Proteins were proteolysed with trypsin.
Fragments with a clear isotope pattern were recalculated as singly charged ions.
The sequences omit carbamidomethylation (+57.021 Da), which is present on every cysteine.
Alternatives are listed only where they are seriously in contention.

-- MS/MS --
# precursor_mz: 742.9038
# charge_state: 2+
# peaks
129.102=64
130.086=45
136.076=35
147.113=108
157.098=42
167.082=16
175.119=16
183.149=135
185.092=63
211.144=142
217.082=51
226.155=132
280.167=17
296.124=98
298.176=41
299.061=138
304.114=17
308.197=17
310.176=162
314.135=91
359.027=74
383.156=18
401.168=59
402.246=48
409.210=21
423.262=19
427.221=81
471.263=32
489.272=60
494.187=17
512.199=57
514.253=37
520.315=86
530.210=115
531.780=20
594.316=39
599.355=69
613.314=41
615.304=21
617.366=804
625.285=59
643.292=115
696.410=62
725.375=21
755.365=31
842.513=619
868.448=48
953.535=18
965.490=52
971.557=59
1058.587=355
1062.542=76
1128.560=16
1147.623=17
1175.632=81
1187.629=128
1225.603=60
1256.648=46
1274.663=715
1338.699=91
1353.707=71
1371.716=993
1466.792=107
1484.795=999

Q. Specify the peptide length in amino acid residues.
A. 13 amino acid residues.

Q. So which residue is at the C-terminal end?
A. The residue is lysine (K).

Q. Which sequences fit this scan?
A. LPSESEPKPPLYK (0.99)

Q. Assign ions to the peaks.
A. 147.113 is y1, 310.176 is y2, 423.262 is y3, 520.315 is y4, 617.366 is y5, 842.513 is y7, 971.557 is y8, 1058.587 is y9, 1187.629 is y10, 594.316 is y10^2, 1274.663 is y11, 1371.716 is y12, 211.144 is b2, 298.176 is b3, 427.221 is b4, 514.253 is b5, 643.292 is b6, 868.448 is b8, 965.490 is b9, 1062.542 is b10, 531.780 is b10^2, 1175.632 is b11, 1338.699 is b12, 129.102 is y1-H2O, 130.086 is y1-NH3, 953.535 is y8-H2O, 1256.648 is y11-H2O, 1353.707 is y12-H2O, 280.167 is b3-H2O, 409.210 is b4-H2O, 625.285 is b6-H2O, 183.149 is a2, 1484.795 is precursor, 157.098 is int. PS-CO, 167.082 is int. PS-H2O, 185.092 is int. PS, 217.082 is int. SE, 226.155 is int. PK, 296.124 is int. PSE-H2O, 304.114 is int. SES, 308.197 is int. PPL, 314.135 is int. PSE, 401.168 is int. PSES, 471.263 is int. PPLY, 530.210 is int. PSESE, 696.410 is int. PKPPLY, 136.076 is imm(Y)

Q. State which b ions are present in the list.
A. b2, b3, b4, b5, b6, b8, b9, b10, b11 and b12.

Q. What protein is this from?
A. Large ribosomal subunit protein eL20 (RpL18A, Q8WQI7, Spodoptera frugiperda), residues 17 to 29; number of other genes with the same peptide: 1.

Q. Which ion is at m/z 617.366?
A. m/z 617.366 is due to y5, that is, the last 5 residues (PPLYK), charge 1+.

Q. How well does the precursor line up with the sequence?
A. The deviation from the calculated m/z of 742.9034 is +0.5 ppm.